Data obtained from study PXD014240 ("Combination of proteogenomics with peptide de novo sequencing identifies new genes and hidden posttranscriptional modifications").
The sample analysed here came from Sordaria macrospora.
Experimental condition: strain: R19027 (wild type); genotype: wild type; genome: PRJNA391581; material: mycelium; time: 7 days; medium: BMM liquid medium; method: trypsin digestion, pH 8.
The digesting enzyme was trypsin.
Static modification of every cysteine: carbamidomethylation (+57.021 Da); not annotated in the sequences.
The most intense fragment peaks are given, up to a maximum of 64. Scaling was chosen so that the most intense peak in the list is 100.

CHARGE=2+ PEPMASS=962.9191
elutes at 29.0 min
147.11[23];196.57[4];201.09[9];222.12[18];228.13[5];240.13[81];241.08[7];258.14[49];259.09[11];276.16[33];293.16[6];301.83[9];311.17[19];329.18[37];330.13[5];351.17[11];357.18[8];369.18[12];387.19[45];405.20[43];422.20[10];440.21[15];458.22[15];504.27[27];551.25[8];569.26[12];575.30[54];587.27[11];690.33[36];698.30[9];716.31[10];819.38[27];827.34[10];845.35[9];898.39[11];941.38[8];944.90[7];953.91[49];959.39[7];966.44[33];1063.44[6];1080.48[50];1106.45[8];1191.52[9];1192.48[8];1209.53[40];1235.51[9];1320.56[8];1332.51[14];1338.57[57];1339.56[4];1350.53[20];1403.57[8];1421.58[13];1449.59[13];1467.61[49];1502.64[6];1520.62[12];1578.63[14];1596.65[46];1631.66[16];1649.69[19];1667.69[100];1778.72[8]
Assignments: 276.16 (y2 +EK), 405.20 (y3 +E), 504.27 (y4 +V), 575.30 (y5 +A), 690.33 (y6 +D), 819.38 (y7 +E), 966.44 (y8 +F), 1080.48 (y9 +N), 1209.53 (y10 +E), 1338.57 (y11 +E), 1467.61 (y12 +E), 1596.65 (y13 +E), 1667.69 (y14 +A), 898.39 (y15^2+ +K), 258.14 (b2 +EK), 329.18 (b3 +A), 458.22 (b4 +E), 587.27 (b5 +E), 716.31 (b6 +E), 845.35 (b7 +E), 959.39 (b8 +N), 1106.45 (b9 +F), 1235.51 (b10 +E), 1350.53 (b11 +D), 1421.58 (b12 +A), 1520.62 (b13 +V), 1649.69 (b14 +E), 1778.72 (b15 +E), 387.19 (y3-H2O), 1191.52 (y10-H2O), 1320.56 (y11-H2O), 1449.59 (y12-H2O), 1578.63 (y13-H2O), 240.13 (b2-H2O), 311.17 (b3-H2O), 440.21 (b4-H2O), 569.26 (b5-H2O), 698.30 (b6-H2O), 827.34 (b7-H2O), 941.38 (b8-H2O), 1332.51 (b11-H2O), 1403.57 (b12-H2O), 1502.64 (b13-H2O), 1631.66 (b14-H2O), 953.91 (precursor-H2O^2+), 201.09 (internal AE), 241.08 (internal EE-H2O), 259.09 (internal EE), 330.13 (internal AEE)
Hits: {"EKAEEEENFEDAVEEK": "confident, 99%"}
Mods: none
Intensity explained: 90%
Bond coverage: 15 of 15
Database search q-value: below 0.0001
Protein: Calpain catalytic domain-containing protein (SMACR_04079, A0A8S8ZMG9)
Location: 715-730
Protein's organism: Sordaria macrospora